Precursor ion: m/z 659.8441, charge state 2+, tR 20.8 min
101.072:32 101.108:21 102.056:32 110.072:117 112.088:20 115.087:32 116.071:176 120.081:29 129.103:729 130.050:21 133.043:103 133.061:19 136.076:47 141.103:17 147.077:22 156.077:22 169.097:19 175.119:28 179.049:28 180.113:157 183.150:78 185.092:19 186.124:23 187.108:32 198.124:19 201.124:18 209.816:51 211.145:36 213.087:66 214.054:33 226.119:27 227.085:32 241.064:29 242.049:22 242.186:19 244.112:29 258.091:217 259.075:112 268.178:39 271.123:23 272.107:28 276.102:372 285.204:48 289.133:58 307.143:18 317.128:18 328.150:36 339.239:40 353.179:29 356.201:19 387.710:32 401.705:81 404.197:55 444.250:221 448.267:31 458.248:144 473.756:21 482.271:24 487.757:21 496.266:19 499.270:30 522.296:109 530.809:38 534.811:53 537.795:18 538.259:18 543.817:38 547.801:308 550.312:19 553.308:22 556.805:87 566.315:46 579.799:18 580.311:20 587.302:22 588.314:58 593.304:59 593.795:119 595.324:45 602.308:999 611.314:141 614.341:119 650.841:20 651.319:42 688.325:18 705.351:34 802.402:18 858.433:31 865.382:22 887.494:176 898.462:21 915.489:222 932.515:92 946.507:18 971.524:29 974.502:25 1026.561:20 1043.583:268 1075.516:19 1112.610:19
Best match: KRYPC(cam)PIKC(cam)P [near certain, 99%]
Modifications: carbamidomethylation on C5 and carbamidomethylation on C9
Monoisotopic mass: 1317.6686 Da
Error: +3.8 ppm
Bonds covered: 7 of 9
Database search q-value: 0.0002
Neutral mass: 1317.674 Da
What each peak is: 602.308 is b(9)++, 276.102 is y(2)+, 1043.583 is b(8)+, 915.489 is b(7)+, 258.091 is y(2)-H2O+, 116.071 is y(1)+, 887.494 is a(7)+, 458.248 is b(7)++, 593.795 is b(9)-NH3++, 522.296 is b(8)++, 133.043 is immonium C(cam), 401.705 is b(6)++, 183.150 is internal PI-CO, 593.304 is b(9)-H2O++, 289.133 is internal KC(cam), 404.197 is y(3)+, 285.204 is b(2)+, 136.076 is immonium Y, 339.239 is internal PIK, 268.178 is b(2)-NH3+, 211.145 is internal PI, 705.351 is b(5)+, 448.267 is b(3)+, 499.270 is y(4)-H2O+, 353.179 is b(5)++, 101.108 is a(1)+, 898.462 is b(7)-NH3+, 112.088 is immonium R-NH3, 650.841 is p-H2O++, 1026.561 is b(8)-NH3+, 242.186 is internal IK, 688.325 is b(5)-NH3+, 802.402 is b(6)+

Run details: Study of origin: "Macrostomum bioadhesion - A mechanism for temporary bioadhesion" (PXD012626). Organism of origin: Macrostomum lignano. Experimental condition: strain: DV1; material: tail tissue; extract: deglycosylated. Enzyme used for proteolysis: Lys-N. Instrument: Q Exactive; fragmentation: HCD.